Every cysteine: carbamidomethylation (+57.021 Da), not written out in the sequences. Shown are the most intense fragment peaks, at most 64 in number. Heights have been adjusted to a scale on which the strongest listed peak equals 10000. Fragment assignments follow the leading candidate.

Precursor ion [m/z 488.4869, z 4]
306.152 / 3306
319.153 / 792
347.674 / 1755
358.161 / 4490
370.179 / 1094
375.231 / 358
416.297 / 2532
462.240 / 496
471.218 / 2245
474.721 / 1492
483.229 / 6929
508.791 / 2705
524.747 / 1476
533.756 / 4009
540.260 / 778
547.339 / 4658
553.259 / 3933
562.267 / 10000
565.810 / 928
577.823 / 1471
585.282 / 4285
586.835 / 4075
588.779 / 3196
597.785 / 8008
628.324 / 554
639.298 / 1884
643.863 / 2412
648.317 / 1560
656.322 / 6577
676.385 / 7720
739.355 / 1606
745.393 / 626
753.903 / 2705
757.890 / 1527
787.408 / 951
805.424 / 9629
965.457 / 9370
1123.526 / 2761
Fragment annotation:
  416.30 y3
  547.34 y4
  676.39 y5
  805.42 y6
  965.46 y7
  483.23 y7++
  533.76 y8++
  1123.53 y9
  562.27 y9++
  597.79 y10++
  648.32 y11++
  585.28 b5
  656.32 b6
  787.41 y6-H2O
  474.72 y7-NH3++
  524.75 y8-H2O++
  553.26 y9-H2O++
  588.78 y10-H2O++
  639.30 b6-NH3
  739.36 b7-H2O
  370.18 b7-H2O++
  628.32 a6
  462.24 int. YLNA
Interpretation: GHYLNATAGTCEEMIKR, probability 0.50; alternatively GHYLNATAGTCEEMLKR, probability 0.50
Measured neutral mass: 1949.918 Da

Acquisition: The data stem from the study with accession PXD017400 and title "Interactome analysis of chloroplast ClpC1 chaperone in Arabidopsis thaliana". The sample analysed here came from Arabidopsis thaliana. Recorded for this sample: material: rosette leaf, StrepTactin affinity eluate. The protease here was trypsin. Instrument used: Q Exactive.